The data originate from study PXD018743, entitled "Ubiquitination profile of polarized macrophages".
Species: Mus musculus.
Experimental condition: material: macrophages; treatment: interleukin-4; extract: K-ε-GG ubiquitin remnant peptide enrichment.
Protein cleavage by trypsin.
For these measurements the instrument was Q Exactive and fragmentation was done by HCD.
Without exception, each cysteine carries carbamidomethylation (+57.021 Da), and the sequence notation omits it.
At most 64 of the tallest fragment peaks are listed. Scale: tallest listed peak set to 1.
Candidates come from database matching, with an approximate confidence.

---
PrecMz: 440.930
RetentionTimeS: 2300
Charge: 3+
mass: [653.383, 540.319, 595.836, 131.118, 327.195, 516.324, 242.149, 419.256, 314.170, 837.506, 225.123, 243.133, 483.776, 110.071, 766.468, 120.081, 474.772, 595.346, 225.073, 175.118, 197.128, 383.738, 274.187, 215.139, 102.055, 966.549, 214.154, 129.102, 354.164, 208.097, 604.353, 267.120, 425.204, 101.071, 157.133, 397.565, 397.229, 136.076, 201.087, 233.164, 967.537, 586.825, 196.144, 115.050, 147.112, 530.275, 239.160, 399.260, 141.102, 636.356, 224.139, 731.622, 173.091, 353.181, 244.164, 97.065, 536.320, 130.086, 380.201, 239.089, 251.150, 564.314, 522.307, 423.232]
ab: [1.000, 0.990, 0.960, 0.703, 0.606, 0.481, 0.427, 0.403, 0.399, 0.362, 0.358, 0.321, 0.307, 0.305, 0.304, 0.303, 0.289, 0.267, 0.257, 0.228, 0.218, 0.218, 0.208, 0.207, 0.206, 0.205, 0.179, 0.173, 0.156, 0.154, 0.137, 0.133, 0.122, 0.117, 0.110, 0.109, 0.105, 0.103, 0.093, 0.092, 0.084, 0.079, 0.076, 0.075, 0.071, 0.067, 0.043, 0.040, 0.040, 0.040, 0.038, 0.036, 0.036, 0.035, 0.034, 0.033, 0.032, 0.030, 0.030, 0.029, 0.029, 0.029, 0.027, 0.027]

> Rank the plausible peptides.
LQLEAIHK[+114.0429]VR
Confidence: 99%
Other candidates: none in contention

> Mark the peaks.
101.071 is imm Q | 102.055 is imm E | 110.071 is imm H | 173.091 is internal EA-28 | 175.118 is y1 | 201.087 is internal EA | 214.154 is a2 | 215.139 is internal LE-28 | 224.139 is b2-18 | 225.123 is b2-17 | 242.149 is b2 | 243.133 is internal LE | 251.150 is internal IH | 274.187 is y2 | 314.170 is internal LEA | 327.195 is y4(2+) | 380.201 is internal HK[+114.0429] | 383.738 is y5(2+) | 419.256 is y6(2+) | 474.772 is y7-18(2+) | 483.776 is y7(2+) | 516.324 is y3 | 540.319 is y8(2+) | 595.346 is y9-18(2+) | 595.836 is y9-17(2+) | 604.353 is y9(2+) | 636.356 is y4-17 | 653.383 is y4 | 766.468 is y5 | 837.506 is y6 | 966.549 is y7

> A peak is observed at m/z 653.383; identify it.
For m/z 653.383, the assignment is y4: the last 4 residues (HKVR), charge 1+.

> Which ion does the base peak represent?
Ion y4 is the peak at m/z 653.383: the last 4 residues (HKVR), charge 1+.

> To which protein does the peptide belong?
General transcription factor 3C polypeptide 2 (Gtf3c2, Q8BL74), residues 828 to 837.

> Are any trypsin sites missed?
None present.